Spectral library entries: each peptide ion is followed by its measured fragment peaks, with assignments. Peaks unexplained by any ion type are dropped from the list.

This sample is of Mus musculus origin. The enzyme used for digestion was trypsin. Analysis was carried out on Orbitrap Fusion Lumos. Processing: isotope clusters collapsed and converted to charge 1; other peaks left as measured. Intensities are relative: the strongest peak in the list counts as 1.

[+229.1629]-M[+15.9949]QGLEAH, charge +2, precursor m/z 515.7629
84.045=0.026 [immonium E-H2O]
86.097=0.052 [immonium L/I]
102.055=0.030 [immonium E]
110.072=0.557 [immonium H]
156.077=1.000 [y1]
209.104=0.068 [y2-H2O]
227.114=0.265 [y2]
230.171=0.070 [cleaved tag]
338.147=0.026 [y3-H2O]
356.158=0.022 [y3]
377.207=0.037 [b1]
441.268=0.039 [b2-CH4SO]
498.288=0.122 [b3-CH4SO]
505.265=0.025 [b2]
508.254=0.016 [y5-H2O]
526.265=0.013 [y5]
562.287=0.099 [b3]
611.373=0.240 [b4-CH4SO]
647.377=0.037 [a4]
675.371=0.128 [b4]
740.415=0.765 [b5-CH4SO]
776.418=0.038 [a5]
804.414=0.300 [b5]
811.453=0.442 [b6-CH4SO]
847.457=0.037 [a6]
875.451=0.157 [b6]
1030.522=0.143 [prec]
Posterior probability: 0.99

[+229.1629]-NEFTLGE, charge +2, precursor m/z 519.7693
84.045=0.147 [immonium E-H2O]
86.097=0.603 [immonium L/I]
102.055=0.151 [immonium E]
120.081=0.258 [immonium F]
148.061=0.514 [y1]
171.113=0.043 [LG internal]
187.072=0.241 [y2-H2O]
187.145=0.078 [TL-CO internal]
205.082=0.667 [y2]
215.139=0.025 [TL internal]
230.171=0.155 [cleaved tag]
318.166=0.032 [y3]
344.214=0.166 [b1]
445.262=0.160 [a2]
473.257=0.907 [b2]
592.331=0.150 [a3]
620.326=1.000 [b3]
693.379=0.164 [a4]
703.363=0.460 [b4-H2O]
721.374=0.815 [b4]
806.464=0.083 [a5]
816.449=0.020 [b5-H2O]
834.458=0.120 [b5]
891.478=0.061 [b6]
Posterior probability: 0.98